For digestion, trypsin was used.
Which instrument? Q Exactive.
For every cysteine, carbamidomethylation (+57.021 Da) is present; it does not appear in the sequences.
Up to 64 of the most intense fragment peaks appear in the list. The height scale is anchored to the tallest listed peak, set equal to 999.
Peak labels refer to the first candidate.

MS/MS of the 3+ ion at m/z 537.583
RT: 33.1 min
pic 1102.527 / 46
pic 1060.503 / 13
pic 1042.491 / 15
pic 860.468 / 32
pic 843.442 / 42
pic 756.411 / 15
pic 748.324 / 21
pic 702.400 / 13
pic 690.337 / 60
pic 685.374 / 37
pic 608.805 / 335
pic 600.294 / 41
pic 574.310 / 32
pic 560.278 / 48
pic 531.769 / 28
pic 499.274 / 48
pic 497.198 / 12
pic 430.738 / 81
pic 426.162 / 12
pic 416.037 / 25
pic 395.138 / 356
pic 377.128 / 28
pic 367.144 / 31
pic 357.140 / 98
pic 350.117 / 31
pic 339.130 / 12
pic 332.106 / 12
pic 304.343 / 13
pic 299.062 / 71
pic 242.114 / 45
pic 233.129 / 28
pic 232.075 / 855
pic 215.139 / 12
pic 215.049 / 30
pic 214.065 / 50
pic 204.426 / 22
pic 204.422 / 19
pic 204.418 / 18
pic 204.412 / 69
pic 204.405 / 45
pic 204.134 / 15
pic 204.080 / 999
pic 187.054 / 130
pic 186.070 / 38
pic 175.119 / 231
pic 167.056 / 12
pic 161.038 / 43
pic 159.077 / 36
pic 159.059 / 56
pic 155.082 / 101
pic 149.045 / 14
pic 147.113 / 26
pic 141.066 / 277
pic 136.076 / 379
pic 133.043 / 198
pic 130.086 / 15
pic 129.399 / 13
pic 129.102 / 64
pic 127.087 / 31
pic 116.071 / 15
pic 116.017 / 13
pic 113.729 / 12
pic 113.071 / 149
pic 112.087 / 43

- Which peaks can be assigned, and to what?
  y1: 175.12
y6: 702.40
y8: 860.47
y8++: 430.74
y10++: 531.77
y11++: 560.28
y12++: 608.81
y13++: 690.34
b2: 232.08
b3: 395.14
y4-NH3: 499.27
y6-NH3: 685.37
y7-NH3: 756.41
y8-NH3: 843.44
y11-NH3: 1102.53
y12-NH3++: 600.29
b2-H2O: 214.07
b3-H2O: 377.13
a1: 133.04
a2: 204.08
a3: 367.14
internal PG-CO: 127.09
internal SA-H2O: 141.07
internal PG: 155.08
internal SA: 159.08
internal PGS: 242.11
internal PGSD: 357.14
immonium R-NH3: 112.09
immonium Y: 136.08

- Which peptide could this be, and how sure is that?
  CAYPGSDSASVANRR
Certainty: 99%
Other contenders: none found

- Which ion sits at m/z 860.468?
  m/z 860.468 corresponds to y8, i.e. the last 8 residues (SASVANRR), charge 1+.

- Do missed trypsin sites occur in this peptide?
  1 altogether: after R14.